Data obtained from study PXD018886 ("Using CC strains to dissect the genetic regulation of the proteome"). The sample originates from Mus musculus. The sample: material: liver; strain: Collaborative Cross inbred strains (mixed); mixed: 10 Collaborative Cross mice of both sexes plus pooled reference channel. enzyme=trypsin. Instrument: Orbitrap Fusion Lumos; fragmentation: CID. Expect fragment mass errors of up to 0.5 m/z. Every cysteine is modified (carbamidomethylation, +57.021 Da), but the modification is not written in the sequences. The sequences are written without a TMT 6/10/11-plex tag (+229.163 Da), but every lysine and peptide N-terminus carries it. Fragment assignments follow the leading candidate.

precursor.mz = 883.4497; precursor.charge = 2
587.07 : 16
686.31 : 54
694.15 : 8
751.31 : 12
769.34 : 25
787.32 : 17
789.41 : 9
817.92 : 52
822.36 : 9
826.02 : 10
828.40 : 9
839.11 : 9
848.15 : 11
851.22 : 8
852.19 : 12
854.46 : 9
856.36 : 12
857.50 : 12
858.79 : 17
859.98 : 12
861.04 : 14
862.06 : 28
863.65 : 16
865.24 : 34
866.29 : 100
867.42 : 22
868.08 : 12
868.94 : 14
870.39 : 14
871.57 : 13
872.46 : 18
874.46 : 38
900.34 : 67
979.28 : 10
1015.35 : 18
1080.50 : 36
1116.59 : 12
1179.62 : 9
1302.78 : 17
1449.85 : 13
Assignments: 587.07 is b3, 686.31 is b4, 751.31 is y6, 769.34 is b5-H2O, 787.32 is b5, 866.29 is y7, 867.42 is y7 M+1, 872.46 is a6, 874.46 is precursor-H2O++, 900.34 is b6, 979.28 is y8, 1015.35 is b7, 1080.50 is y9, 1116.59 is b8, 1179.62 is y10, 1302.78 is b9
Candidates, best first:
- EEVVTIDTWM[Oxidation]QGL (firm)
Elemental formula: C75[13C]4H125N16[15N]O26S; Calculated mass: 1764.8807 Da; Precursor mass error: +2.4 ppm; Cleavages seen: 7 of 12; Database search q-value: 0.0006; Order not shown by the fragments: E1-V3, M10-L13